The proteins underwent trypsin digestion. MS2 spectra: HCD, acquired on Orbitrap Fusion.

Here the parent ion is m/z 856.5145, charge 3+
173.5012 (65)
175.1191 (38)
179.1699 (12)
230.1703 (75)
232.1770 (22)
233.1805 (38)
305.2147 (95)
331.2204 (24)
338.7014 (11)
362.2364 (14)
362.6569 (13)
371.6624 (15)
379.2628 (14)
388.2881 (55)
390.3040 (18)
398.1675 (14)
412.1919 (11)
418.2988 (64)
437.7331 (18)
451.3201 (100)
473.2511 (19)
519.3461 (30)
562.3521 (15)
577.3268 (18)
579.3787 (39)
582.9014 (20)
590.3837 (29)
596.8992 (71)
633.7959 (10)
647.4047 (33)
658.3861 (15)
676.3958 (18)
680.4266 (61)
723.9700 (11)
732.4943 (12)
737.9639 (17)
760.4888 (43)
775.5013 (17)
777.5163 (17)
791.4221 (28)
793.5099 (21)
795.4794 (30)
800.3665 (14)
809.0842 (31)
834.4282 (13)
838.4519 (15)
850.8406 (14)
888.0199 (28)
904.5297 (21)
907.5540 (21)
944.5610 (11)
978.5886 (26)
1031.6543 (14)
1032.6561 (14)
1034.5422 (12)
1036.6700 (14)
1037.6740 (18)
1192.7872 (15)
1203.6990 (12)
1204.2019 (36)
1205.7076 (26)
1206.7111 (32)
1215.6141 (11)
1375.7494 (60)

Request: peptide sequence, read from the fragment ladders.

The precursor, m/z 856.5145 with charge state 3+, has neutral mass 2566.522 Da.

The y ladder begins at 19.018 (water plus a proton) and is read from the C-terminus:
y1 451.3201: +432.3023 = K(+304.21)
y2 579.3787: +128.0586 = Q
y3 680.4266: +101.0479 = T
y4 793.5099: +113.0833 = L/I
y5 907.5540: +114.0441 = N
y6 978.5886: +71.0346 = A
y? 1375.7494: +397.1608 = an unread stretch
Step from the last y ion to MH+: 1191.78 = an unread stretch

Reading the b ions from the N-terminus, with a proton (1.007) as the start:
b1 418.2988: +417.2915 = L/I with the terminal +304.21
b2 519.3461: +101.0473 = T
b3 590.3837: +71.0376 = A
b4 647.4047: +57.0210 = G
b5 760.4888: +113.0841 = L/I
b6 1192.7872: +432.2984 = K(+304.21)

These singly charged ions give only part of the sequence: (tmtpro)-LTAGLK(tmtpro)<gap 397.1608>ANLTQK(tmtpro). Each L may be isoleucine.

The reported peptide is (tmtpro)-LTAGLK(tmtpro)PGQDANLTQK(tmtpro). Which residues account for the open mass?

The gap of 397.1608 is PGQD, calculated 397.160.
Peptide mass: 2566.526 Da (calculated).

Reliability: 0.99
Assignments: 451.3201 (y1 +K(tmtpro)), 579.3787 (y2 +Q), 680.4266 (y3 +T), 793.5099 (y4 +L), 907.5540 (y5 +N), 978.5886 (y6 +A), 1375.7494 (y10), 904.5297 (y11(2+) +K(tmtpro)), 418.2988 (b1 +(tmtpro)-L), 519.3461 (b2 +T), 590.3837 (b3 +A), 647.4047 (b4 +G), 760.4888 (b5 +L), 1192.7872 (b6 +K(tmtpro)), 596.8992 (b6(2+)), 737.9639 (b9(2+) +PGQ), 795.4794 (b10(2+) +D), 888.0199 (b12(2+) +AN), 944.5610 (b13(2+) +L), 562.3521 (y2-NH3), 775.5013 (y4-H2O), 390.3040 (a1), 732.4943 (a5), 850.8406 (p-NH3(3+)), 398.1675 (int(PGQD)), 305.2147 (tag ion)